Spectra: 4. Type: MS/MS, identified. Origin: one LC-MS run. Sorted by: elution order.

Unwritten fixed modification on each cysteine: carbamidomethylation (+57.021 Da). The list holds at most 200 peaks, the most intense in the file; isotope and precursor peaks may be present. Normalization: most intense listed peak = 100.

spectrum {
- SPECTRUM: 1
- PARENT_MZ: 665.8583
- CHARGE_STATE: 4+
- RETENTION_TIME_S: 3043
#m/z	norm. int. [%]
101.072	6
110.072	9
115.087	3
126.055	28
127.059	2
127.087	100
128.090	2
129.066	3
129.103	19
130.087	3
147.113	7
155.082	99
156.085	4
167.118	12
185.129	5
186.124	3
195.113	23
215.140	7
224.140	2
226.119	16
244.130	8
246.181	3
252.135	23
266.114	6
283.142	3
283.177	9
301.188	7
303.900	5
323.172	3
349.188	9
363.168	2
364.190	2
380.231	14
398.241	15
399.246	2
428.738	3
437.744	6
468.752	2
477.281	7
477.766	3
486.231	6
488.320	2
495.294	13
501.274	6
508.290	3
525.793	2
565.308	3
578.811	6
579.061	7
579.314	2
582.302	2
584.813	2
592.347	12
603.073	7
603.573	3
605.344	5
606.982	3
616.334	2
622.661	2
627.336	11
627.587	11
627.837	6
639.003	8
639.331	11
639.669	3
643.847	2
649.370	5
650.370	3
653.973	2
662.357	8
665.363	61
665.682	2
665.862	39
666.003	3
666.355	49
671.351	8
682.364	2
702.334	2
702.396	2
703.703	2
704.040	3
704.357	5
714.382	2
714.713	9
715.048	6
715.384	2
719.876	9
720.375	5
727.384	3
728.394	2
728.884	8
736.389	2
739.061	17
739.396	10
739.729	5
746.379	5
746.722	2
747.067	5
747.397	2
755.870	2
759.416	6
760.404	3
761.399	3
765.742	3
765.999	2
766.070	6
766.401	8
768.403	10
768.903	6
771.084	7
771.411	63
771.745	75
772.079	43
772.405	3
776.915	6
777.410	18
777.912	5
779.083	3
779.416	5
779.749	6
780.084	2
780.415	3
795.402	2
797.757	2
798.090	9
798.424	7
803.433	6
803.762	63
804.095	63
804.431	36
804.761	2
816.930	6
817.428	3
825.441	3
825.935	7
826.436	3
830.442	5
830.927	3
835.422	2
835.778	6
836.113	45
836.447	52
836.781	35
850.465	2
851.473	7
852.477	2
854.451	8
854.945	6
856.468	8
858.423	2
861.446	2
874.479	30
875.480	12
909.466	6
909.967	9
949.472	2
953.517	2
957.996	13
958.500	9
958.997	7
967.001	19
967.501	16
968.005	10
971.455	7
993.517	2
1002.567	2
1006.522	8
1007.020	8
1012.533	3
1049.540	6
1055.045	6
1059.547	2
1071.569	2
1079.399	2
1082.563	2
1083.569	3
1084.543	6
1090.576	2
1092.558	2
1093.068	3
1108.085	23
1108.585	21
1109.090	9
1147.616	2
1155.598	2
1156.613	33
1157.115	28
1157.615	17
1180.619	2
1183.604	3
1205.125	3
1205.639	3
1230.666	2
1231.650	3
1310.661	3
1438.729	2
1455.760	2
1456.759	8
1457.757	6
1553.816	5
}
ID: GPPPPPGKPQGPPPQGGN[Deamidated]KPQGPPPPGK
Conf.: highly likely, 85%
Next best: GPPPPPGKPQGPPPQ[Deamidated]GGNKPQGPPPPGK (less likely, 10%)
The doubt is over which residue is modified.
Explained intensity: 67%
Marked peaks (top candidate):
y1	147.11
y3	301.19
y4	398.24
y5	495.29
y6	592.35
y7	649.37
y9	874.48
y9^2	437.74
y10	1002.57
y13	1231.65
y15	1456.76
y15^2	728.88
y16	1553.82
y16^2	777.41
y17^2	825.94
y18^2	854.45
y20^2	967.00
y23^2	1108.09
y23^3	739.06
y24^2	1156.61
y24^3	771.41
y25^3	803.76
y25^4	603.07
y26^3	836.11
y26^4	627.34
b2	155.08
b3	252.14
b4	349.19
b10	953.52
b21^2	1006.52
b21^3	671.35
b23^2	1083.57
b25^2	1180.62
y1-H2O	129.10
y1-NH3	130.09
y2-H2O	186.12
y3-H2O	283.18
y4-H2O	380.23
y8-NH3	760.40
y19-NH3^2	909.97
b7-H2O	582.30
b10-NH3^2	468.75
b11-NH3	993.52
b12-NH3	1090.58
a2	127.09
a3	224.14
int PP-CO	167.12
int PP	195.11
int PQ	226.12
int N[Deamidated]K	244.13
int PQG	283.14
int PPQ	323.17
int PPPGK	477.28
int PGKPQ	508.29
int PGKPQG	565.31
int PPGKPQ	605.34
immonium Q	101.07
a2+i	128.09
b2+i	156.09
y4+i	399.25
y26^4+i	627.59
y26^4+2i	627.84
y7+i	650.37
y23^3+i	739.40
y23^3+2i	739.73
y24^3+i	771.75
y24^3+2i	772.08
y16^2+i	777.91
y25^3+i	804.10
y25^3+2i	804.43
y25^3+3i	804.76
y17^2+i	826.44
y26^3+i	836.45
y26^3+2i	836.78
y9+i	875.48
y20^2+i	967.50
y20^2+2i	968.01
b21^2+i	1007.02
y23^2+i	1108.59
y23^2+2i	1109.09
y24^2+i	1157.12
y24^2+2i	1157.62
y15+i	1457.76

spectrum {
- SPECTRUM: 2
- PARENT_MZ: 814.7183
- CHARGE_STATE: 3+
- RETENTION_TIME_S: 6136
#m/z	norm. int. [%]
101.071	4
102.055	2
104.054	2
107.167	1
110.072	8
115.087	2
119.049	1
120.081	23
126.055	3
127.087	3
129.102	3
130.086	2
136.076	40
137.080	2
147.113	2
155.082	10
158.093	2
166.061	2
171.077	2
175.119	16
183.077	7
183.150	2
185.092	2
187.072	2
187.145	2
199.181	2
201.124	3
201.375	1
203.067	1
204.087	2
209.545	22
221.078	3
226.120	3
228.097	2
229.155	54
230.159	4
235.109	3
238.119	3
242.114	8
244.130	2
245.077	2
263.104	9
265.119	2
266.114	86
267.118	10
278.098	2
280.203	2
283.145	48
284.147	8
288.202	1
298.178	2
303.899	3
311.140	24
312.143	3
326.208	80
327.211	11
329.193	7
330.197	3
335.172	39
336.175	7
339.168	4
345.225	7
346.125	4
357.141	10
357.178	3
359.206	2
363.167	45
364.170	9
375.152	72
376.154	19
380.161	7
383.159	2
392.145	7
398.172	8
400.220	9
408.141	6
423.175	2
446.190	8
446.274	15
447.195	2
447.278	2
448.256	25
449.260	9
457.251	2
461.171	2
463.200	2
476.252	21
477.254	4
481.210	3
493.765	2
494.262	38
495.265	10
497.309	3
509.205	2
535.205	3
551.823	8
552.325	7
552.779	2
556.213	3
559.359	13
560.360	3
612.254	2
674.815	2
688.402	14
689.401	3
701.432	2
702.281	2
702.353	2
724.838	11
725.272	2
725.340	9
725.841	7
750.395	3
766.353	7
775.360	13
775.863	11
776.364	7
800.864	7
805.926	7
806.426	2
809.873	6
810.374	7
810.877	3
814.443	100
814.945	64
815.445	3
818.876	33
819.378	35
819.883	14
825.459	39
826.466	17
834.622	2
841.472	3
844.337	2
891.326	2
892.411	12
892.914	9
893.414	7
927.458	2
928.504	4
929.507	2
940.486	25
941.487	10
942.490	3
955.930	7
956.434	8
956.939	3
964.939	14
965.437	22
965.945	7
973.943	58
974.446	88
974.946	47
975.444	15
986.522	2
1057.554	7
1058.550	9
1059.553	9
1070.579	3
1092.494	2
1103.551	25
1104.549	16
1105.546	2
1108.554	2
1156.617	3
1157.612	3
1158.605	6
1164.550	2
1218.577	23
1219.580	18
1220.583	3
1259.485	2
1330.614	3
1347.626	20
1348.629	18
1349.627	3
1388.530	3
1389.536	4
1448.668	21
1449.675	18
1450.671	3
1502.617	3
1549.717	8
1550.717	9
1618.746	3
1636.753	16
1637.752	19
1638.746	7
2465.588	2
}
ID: [Acetyl]-GPGGGKYFSTTEDYDHEITGLR
Conf.: highly likely, 90%
Next best: GPGGGK[Acetyl]YFSTTEDYDHEITGLR (less likely, 5%)
The doubt is over which residue is modified.
Explained intensity: 45%
Marked peaks (top candidate):
y1	175.12
y2	288.20
y3	345.23
y4	446.27
y5	559.36
y6	688.40
y7	825.46
y8	940.49
y9	1103.55
y10	1218.58
y11	1347.63
y12	1448.67
y12^2	724.84
y13	1549.72
y13^2	775.36
y14	1636.75
y14^2	818.88
y15^2	892.41
y16^2	973.94
y1-NH3	158.09
y13-H2O^2	766.35
y14-H2O	1618.75
y14-H2O^2	809.87
y16-H2O^2	964.94
y16-NH3^2	965.44
a3	226.12
int TED	346.13
int YFS-H2O	380.16
int YFS	398.17
int EDY	408.14
immonium E	102.06
immonium H	110.07
immonium F	120.08
immonium Y	136.08
immonium Y+i	137.08
y4+i	447.28
y5+i	560.36
y6+i	689.40
y12^2+i	725.34
y12^2+2i	725.84
y13^2+i	775.86
y13^2+2i	776.36
y14-H2O^2+i	810.37
y14-H2O^2+2i	810.88
y14^2+i	819.38
y14^2+2i	819.88
y7+i	826.47
y15^2+i	892.91
y15^2+2i	893.41
y8+i	941.49
y8+2i	942.49
y16-NH3^2+i	965.95
y16^2+i	974.45
y16^2+2i	974.95
y16^2+3i	975.44
y9+i	1104.55
y9+2i	1105.55
y10+i	1219.58
y10+2i	1220.58
y11+i	1348.63
y11+2i	1349.63
y12+i	1449.68
y12+2i	1450.67
y13+i	1550.72
y14+i	1637.75
y14+2i	1638.75

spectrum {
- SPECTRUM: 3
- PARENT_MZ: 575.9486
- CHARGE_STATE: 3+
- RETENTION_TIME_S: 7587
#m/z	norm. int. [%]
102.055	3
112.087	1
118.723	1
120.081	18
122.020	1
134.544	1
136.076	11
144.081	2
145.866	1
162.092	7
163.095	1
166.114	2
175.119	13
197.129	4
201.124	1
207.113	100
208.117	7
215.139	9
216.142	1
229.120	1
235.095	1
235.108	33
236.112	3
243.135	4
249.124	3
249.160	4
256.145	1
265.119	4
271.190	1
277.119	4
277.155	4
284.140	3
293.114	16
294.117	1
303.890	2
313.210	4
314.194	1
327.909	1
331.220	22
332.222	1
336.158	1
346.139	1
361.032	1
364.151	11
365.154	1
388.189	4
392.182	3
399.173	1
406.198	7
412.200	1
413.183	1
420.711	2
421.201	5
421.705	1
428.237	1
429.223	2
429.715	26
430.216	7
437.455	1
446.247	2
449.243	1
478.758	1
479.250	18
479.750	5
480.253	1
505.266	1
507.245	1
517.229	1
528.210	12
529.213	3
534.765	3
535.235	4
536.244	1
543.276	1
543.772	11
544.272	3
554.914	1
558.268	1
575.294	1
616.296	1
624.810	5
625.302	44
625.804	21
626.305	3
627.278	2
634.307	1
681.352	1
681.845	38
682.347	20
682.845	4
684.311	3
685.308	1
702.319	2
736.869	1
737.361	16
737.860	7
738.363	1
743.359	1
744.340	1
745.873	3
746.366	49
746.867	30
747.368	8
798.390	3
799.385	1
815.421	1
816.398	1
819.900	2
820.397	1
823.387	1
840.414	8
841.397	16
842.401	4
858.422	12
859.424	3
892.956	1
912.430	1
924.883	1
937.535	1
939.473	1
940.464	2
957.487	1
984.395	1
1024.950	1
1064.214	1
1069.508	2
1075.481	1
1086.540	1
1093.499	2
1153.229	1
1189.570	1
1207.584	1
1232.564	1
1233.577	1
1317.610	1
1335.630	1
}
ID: SFEIYEVPWEN[Deamidated]RR
Conf.: almost certain, 99%
Explained intensity: 92%
Marked peaks:
y1	175.12
y2	331.22
y2^2	166.11
y3	446.25
y6	858.42
y6^2	429.72
y7	957.49
y7^2	479.25
y8	1086.54
y8^2	543.77
y9^2	625.30
y10^2	681.85
y11^2	746.37
y12^2	819.90
b2	235.11
b3	364.15
y2-H2O	313.21
y2-NH3	314.19
y3-H2O	428.24
y3-NH3	429.22
y4-NH3	558.27
y5-H2O	743.36
y5-NH3	744.34
y6-H2O	840.41
y6-NH3	841.40
y6-H2O^2	420.71
y6-NH3^2	421.20
y7-H2O	939.47
y7-NH3	940.46
y8-NH3	1069.51
y8-H2O^2	534.77
y9-NH3	1232.56
y9-H2O^2	616.30
y11-H2O^2	737.36
b3-H2O	346.14
a2	207.11
a3	336.16
int VP	197.13
int EV-CO	201.12
int EI-CO	215.14
int EV	229.12
int EI	243.14
int FE-CO	249.12
int IY-CO	249.16
int PW-CO	256.15
int YE-CO	265.12
int FE	277.12
int IY	277.16
int PW	284.14
int YE	293.11
int EIY-H2O	388.19
int YEV	392.18
int EIY	406.20
int PWE	413.18
int IYEV	505.27
int PWEN[Deamidated]	528.21
int PWEN[Deamidated]R	684.31
immonium E	102.06
immonium R-NH3	112.09
immonium F	120.08
immonium Y	136.08
a2+i	208.12
int EI-CO+i	216.14
b2+i	236.11
int YE+i	294.12
y2+i	332.22
b3+i	365.15
y6-NH3^2+i	421.71
y6^2+i	430.22
y7^2+i	479.75
y7^2+2i	480.25
int PWEN[Deamidated]+i	529.21
y8^2+i	544.27
y9^2+i	625.80
y9^2+2i	626.31
y10^2+i	682.35
y10^2+2i	682.85
int PWEN[Deamidated]R+i	685.31
y11-H2O^2+i	737.86
y11-H2O^2+2i	738.36
y11^2+i	746.87
y11^2+2i	747.37
y12^2+i	820.40
y6-NH3+i	842.40
y6+i	859.42
y9-NH3+i	1233.58

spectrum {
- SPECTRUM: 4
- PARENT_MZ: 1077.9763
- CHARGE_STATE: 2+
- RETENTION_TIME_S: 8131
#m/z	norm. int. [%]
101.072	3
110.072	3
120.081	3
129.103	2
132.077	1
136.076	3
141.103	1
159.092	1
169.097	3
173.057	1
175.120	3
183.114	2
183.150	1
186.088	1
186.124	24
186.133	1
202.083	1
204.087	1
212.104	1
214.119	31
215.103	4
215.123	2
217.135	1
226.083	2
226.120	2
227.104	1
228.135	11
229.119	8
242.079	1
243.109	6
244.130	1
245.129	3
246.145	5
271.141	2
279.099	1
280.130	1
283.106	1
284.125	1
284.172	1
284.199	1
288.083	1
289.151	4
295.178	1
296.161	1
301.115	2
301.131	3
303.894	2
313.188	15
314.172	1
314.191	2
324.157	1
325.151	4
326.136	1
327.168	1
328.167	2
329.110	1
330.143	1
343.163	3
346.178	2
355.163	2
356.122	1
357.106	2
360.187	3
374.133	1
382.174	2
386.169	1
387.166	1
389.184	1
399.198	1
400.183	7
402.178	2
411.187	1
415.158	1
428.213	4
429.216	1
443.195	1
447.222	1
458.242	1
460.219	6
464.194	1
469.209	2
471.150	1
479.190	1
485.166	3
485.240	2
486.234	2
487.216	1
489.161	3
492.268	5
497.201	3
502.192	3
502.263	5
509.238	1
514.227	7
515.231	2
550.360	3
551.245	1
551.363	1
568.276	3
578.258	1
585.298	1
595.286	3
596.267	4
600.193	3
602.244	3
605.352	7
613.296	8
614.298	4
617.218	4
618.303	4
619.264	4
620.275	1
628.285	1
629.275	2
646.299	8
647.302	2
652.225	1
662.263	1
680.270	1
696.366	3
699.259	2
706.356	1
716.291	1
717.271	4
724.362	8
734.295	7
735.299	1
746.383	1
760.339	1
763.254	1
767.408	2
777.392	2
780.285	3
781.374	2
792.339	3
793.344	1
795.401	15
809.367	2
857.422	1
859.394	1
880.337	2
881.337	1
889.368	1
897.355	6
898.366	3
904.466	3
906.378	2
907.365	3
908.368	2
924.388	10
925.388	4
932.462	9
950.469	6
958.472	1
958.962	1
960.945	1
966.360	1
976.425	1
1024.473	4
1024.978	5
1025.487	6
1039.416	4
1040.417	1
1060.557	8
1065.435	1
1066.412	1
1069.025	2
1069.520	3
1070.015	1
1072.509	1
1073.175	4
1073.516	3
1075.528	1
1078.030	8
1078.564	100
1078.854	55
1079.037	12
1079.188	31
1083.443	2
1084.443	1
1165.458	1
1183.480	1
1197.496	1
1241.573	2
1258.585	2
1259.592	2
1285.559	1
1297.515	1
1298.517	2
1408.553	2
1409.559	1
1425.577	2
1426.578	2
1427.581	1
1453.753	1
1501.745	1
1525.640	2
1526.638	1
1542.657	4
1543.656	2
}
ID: NVVDGQPFTNWYDN[Deamidated]GSNQV
Conf.: highly likely, 95%
Explained intensity: 33%
Marked peaks:
y2	246.15
y3	360.19
y4	447.22
y6	619.26
y7	734.30
y8	897.36
y9	1083.44
y10	1197.50
y11	1298.52
y13	1542.66
b2	214.12
b3	313.19
b4	428.21
b5	485.24
b6	613.30
b8	857.42
b9	958.47
b10	1072.51
b11	1258.59
y2-H2O	228.14
y2-NH3	229.12
y3-NH3	343.16
y5-H2O	486.23
y5-NH3	487.22
y6-NH3	602.24
y7-H2O	716.29
y7-NH3	717.27
y8-NH3	880.34
y9-H2O	1065.44
y9-NH3	1066.41
y13-NH3	1525.64
b3-H2O	295.18
b3-NH3	296.16
b4-NH3	411.19
b6-H2O	595.29
b6-NH3	596.27
b11-NH3	1241.57
a2	186.12
a6	585.30
int DN[Deamidated]G	288.08
int DGQ	301.12
int VVD	314.17
int PFT-H2O	328.17
int SNQ	330.14
int PFT	346.18
int N[Deamidated]GSN	374.13
int GSNQ	387.17
int VDGQ	400.18
int TNW	402.18
int PFTN	460.22
int NWY	464.19
int PFTNW	646.30
int PFTNWY	809.37
immonium Q	101.07
immonium F	120.08
immonium Y	136.08
immonium W	159.09
b2+i	215.12
b3+i	314.19
b4+i	429.22
b6+i	614.30
int PFTNW+i	647.30
y7+i	735.30
y8-NH3+i	881.34
y8+i	898.37
y9+i	1084.44
b11+i	1259.59
y13-NH3+i	1526.64
y13+i	1543.66

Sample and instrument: Sample source (organism): Homo sapiens. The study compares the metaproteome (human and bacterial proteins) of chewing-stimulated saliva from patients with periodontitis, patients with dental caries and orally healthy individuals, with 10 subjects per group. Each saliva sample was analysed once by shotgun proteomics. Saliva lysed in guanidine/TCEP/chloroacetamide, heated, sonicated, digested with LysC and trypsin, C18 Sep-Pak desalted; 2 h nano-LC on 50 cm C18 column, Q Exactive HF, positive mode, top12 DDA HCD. Sample details: material: stimulated saliva; extract: LysC and trypsin digest; method: nano-LC C18 reversed phase, Q Exactive HF, top12 DDA HCD. Ion dissociation was performed by HCD.